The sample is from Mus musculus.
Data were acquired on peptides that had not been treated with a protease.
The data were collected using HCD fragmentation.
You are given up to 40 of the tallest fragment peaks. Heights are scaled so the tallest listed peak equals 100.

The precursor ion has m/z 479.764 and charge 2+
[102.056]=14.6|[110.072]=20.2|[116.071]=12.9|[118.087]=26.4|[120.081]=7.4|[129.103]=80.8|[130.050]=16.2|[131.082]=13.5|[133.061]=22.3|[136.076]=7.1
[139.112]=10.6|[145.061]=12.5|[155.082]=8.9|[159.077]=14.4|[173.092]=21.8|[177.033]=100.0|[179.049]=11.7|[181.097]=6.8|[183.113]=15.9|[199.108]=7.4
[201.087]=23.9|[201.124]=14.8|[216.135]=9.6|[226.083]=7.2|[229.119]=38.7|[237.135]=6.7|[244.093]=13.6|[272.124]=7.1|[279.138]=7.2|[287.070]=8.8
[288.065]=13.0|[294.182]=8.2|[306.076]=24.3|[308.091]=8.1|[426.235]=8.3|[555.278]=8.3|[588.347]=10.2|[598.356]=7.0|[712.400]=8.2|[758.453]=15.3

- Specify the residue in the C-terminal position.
  Valine (V).

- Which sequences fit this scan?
  ASKPTLNEV
P(correct): 0.99

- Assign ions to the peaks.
  102.056 (immonium E), 118.087 (y1), 131.082 (a2), 159.077 (b2), 229.119 (y2-H2O), 598.356 (b6), 712.400 (b7)

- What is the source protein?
  Acetyl-CoA acetyltransferase, mitochondrial (Acat1, Q8QZT1), residues 31 to 39.

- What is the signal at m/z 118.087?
  What appears at m/z 118.087 is y1, namely the last residue (V), charge 1+.

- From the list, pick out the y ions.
  y1.